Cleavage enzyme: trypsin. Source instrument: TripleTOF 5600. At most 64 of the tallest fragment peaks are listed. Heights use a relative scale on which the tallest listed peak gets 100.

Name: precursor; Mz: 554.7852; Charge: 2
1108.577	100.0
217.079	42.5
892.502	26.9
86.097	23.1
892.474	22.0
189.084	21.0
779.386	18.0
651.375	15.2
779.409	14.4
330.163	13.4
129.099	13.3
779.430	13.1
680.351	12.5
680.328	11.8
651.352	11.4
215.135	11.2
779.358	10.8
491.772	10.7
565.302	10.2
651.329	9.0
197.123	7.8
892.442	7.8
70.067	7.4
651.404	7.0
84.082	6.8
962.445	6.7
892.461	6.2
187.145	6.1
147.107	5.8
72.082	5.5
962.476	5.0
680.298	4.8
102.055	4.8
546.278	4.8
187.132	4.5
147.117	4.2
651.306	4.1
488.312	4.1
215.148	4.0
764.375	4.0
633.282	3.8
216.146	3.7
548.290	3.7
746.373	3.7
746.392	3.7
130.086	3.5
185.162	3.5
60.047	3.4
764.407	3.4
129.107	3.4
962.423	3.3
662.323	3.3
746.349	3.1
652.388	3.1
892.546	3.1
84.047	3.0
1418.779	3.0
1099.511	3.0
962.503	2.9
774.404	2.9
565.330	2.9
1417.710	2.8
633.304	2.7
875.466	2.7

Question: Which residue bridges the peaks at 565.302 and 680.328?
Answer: The gap is 115.026, which matches aspartate (D), residue mass 115.027.

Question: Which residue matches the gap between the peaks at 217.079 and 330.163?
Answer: The residue matching the gap of 113.084 is leucine or isoleucine (L/I), residue mass 113.084.

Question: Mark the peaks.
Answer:
147.107  y1
565.302  y4
680.328  y5
779.409  y6
892.474  y7
217.079  b2
330.163  b3
962.445  b8
129.099  y1-H2O
130.086  y1-NH3
662.323  y5-H2O
875.466  y7-NH3
189.084  a2
546.278  p-NH3 2+
72.082  immonium V
84.082  immonium K-NH3
86.097  immonium L/I
102.055  immonium E

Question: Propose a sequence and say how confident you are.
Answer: SELVDRFDK (confidence 99%)

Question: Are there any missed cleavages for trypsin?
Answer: The sequence shows 1: after R6.